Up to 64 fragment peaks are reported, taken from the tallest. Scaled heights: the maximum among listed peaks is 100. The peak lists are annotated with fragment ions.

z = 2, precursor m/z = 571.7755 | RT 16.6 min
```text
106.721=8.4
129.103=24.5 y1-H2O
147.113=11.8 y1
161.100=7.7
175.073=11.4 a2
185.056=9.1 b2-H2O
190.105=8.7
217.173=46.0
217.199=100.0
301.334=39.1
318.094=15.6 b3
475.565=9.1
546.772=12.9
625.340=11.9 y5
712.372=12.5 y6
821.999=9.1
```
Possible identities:
#1 DSDLSHVQNK, probable, 90%
Mods: none
Chemical formula: C46H75N15O19
Error: +0.1 ppm
Share of listed intensity explained: 29%
Backbone bonds with an ion: 4 of 9
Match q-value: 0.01
From protein: Heterogeneous nuclear ribonucleoprotein Q (Syncrip, Q7TMK9)
Species: Mus musculus

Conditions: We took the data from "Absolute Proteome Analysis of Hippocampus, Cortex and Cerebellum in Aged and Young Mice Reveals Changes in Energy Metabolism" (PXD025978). Biological source: Mus musculus. The digestion used trypsin. How were the spectra acquired? On Q Exactive HF, using HCD.